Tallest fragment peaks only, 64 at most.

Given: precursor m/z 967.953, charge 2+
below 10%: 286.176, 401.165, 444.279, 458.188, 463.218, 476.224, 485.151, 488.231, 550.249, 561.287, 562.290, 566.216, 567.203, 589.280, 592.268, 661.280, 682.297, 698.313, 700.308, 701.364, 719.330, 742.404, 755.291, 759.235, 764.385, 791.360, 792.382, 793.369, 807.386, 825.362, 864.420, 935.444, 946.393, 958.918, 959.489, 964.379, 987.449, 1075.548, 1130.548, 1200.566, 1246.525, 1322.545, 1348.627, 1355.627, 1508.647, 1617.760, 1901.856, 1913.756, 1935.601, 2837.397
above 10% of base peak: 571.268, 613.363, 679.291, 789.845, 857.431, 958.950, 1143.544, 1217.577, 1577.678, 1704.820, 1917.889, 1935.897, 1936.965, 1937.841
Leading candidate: TESTGLESC[+57.0215]LDEPVELR 99%
Mods: carbamidomethylation on C9 | Molecular formula: C79H131N21O33S | Calculated mass: 1933.8939 Da | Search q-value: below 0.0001
Annotation:
b(4)-H2O	401.165
b(5)-H2O	458.188
a(6)	561.287
b(6)-H2O	571.268
b(6)	589.280
y(5)	613.363
b(7)-H2O	700.308
y(6)	742.404
y(7)	857.431
parent-H2O++	958.950
y(9)	1130.548
y(10)	1217.577
b(12)	1322.545
y(14)	1617.760

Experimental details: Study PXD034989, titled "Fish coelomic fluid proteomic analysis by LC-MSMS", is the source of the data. For digestion, trypsin was used. The mass spectrometer was timsTOF Pro.